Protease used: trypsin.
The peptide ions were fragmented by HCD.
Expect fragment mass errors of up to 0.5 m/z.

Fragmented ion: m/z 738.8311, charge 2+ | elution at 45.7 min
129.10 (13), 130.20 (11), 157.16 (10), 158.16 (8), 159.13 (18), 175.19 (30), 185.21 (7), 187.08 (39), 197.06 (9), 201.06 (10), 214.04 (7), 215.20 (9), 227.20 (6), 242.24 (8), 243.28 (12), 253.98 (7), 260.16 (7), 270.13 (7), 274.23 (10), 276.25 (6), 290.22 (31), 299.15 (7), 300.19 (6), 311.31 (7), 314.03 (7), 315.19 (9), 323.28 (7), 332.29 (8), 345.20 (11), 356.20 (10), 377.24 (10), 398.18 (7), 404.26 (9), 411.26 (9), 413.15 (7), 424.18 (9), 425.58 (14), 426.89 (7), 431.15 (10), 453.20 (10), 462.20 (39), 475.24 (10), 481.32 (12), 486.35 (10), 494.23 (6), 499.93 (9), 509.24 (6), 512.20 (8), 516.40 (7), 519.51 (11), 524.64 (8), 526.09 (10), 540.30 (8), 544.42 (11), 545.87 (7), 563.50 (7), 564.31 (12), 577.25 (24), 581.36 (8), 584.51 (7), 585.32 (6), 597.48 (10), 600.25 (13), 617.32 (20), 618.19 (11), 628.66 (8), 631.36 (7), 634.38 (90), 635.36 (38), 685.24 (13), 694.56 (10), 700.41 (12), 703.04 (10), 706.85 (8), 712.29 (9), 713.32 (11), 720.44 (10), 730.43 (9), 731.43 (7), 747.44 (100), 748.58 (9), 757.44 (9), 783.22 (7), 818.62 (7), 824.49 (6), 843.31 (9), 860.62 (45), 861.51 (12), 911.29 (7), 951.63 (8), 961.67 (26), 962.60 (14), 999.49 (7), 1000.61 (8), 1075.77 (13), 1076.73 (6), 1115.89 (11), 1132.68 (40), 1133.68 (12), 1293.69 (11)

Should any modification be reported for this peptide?
No, none to report.

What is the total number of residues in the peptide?
15 amino acid residues.

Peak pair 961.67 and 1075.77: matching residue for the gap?
Delta = 114.10; match: asparagine (N) (residue mass 114.04).

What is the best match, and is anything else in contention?
DAGTGNTLIGDGDDR - firm

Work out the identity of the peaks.
157.16 = y1-H2O, 159.13 = a2, 175.19 = y1, 187.08 = b2, 290.22 = y2, 345.20 = b4, 462.20 = y4, 481.32 = y9 2+, 516.40 = b6, 577.25 = y5, 600.25 = b7-NH3, 634.38 = y6, 635.36 = y6 iso1, 712.29 = b8-H2O, 713.32 = b8-NH3, 747.44 = y7, 748.58 = y7 iso1, 860.62 = y8, 861.51 = y8 iso1, 961.67 = y9, 962.60 = y9 iso1, 1075.77 = y10, 1076.73 = y10 iso1, 1132.68 = y11, 1133.68 = y11 iso1

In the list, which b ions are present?
b2, b4 and b6.